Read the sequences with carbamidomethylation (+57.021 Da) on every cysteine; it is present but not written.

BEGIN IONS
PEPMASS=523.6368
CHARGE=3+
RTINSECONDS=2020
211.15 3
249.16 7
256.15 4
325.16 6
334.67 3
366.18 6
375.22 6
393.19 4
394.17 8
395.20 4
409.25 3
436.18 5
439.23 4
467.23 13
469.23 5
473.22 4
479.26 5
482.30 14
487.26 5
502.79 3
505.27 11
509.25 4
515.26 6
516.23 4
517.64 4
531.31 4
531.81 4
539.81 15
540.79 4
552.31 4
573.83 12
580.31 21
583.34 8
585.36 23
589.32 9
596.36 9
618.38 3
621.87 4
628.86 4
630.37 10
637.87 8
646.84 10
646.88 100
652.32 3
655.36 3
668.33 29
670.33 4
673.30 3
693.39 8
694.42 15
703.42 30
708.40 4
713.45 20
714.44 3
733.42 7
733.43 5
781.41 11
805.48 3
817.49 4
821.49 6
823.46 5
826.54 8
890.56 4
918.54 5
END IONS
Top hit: YLTLDHIKPLLDK
Reliability: high
Alternatives: nothing close
Modifications: none; Calculated mass: 1567.8974 Da; Precursor error: -5.6 ppm; Explained intensity: 49%; Backbone bonds with an ion: 9 of 12; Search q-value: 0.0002
Fragment annotation: [(646.88, "y11²⁺"), (703.42, "y12²⁺"), (585.36, "y5"), (713.45, "y6"), (539.81, "y9²⁺"), (694.42, "y12-H2O²⁺"), (482.30, "y8²⁺"), (467.23, "int TLDH"), (596.36, "y10²⁺"), (637.87, "y11-H2O²⁺"), (826.54, "y7"), (249.16, "a2"), (375.22, "y3"), (479.26, "int LDHI"), (517.64, "parent-H2O³⁺"), (531.31, "y9-NH3²⁺")]

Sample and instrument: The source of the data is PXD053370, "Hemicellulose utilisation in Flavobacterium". The sample derives from Flavobacterium sp. F52. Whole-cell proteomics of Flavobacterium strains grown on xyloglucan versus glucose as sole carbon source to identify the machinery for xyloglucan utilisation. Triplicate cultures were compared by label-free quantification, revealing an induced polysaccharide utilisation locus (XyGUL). Experimental condition: strain: DSM2064 (UW101); material: whole cells; medium: minimal A medium with xyloglucan. The protease here was trypsin. Spectrometer: Orbitrap Fusion.